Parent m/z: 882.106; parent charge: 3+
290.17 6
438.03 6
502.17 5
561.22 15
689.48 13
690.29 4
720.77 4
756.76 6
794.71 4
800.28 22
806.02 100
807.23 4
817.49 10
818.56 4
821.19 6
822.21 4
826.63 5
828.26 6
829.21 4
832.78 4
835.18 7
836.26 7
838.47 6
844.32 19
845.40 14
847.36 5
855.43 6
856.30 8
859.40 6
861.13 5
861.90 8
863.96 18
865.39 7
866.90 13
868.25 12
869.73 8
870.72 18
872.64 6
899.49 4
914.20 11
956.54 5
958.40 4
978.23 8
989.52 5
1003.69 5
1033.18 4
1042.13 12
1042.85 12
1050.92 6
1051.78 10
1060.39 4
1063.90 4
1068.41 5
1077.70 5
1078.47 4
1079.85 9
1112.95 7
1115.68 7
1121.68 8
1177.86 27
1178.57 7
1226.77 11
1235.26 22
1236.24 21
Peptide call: TEKNGVQRPESGEVSDLKD(+57.02)M(+15.99)VPR
Probability: 0.15
Other possibilities: TEKNGVQRPESGEVSDLKD(+57.02)MVP(+15.99)R [0.10]; TEKNGVQRPESGEVSDLK(+57.02)DM(+15.99)VPR [0.05]
Precursor neutral mass: 2643.296 Da
Marked peaks (best match): 800.28 b15++ or y6-H2O; 866.90 y15++; 1226.77 b22-H2O++ or b11; 914.20 b17++; 1121.68 b10-H2O; 978.23 b18++

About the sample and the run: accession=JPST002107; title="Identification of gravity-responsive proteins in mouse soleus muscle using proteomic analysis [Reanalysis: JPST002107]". The biological source of the sample is Mus musculus. The proteins had been digested by trypsin. Spectra were recorded on LTQ Orbitrap Elite using CID fragmentation. Fragment masses are of low resolution, good to about 0.5 m/z.